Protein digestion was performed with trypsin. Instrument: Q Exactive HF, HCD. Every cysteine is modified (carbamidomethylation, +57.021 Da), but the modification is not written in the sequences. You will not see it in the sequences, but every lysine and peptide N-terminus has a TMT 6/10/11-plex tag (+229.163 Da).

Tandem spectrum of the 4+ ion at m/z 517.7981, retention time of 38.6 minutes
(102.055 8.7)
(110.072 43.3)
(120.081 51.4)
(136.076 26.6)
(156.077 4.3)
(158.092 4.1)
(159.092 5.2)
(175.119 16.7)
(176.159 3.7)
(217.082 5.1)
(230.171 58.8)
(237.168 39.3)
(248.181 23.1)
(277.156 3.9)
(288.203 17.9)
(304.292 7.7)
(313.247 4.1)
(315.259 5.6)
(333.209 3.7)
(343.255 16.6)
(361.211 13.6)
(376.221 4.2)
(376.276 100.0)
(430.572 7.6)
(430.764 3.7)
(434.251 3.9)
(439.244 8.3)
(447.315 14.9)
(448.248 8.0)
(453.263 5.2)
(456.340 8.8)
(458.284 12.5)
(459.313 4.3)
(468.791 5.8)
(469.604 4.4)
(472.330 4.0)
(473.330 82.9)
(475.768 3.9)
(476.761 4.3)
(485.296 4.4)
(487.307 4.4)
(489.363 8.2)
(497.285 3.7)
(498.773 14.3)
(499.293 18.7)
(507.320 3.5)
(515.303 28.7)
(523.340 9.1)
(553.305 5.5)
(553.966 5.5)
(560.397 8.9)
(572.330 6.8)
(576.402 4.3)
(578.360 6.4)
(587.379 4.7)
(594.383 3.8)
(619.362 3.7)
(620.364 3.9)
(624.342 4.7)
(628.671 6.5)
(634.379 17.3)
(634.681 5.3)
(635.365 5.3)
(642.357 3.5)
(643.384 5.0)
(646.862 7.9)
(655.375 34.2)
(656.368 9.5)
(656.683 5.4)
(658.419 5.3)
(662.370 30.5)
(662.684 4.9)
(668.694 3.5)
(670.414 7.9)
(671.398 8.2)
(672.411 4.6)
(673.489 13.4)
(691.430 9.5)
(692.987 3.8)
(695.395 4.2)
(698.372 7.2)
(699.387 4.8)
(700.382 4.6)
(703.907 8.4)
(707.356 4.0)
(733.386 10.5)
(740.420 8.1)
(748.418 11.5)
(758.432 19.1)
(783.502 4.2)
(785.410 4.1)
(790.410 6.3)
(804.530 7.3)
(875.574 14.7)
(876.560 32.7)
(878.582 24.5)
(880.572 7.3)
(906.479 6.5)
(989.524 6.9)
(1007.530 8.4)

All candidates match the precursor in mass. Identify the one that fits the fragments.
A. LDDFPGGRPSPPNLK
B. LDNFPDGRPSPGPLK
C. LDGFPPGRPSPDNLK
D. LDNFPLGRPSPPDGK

Best fit: C

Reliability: 98%
Ions assigned: 376.276 y1, 230.171 whole tag, 120.081 F immonium, 655.375 y10 2+, 662.370 b4, 515.303 b3, 634.379 a4, 343.255 b1, 458.284 b2, 733.386 b12 2+, 703.907 y11 2+, 489.363 y2, 646.862 y10-NH3 2+, 790.410 b13 2+, 315.259 a1, 487.307 a3, 469.604 y11 3+, 695.395 y11-NH3 2+, 472.330 y2-NH3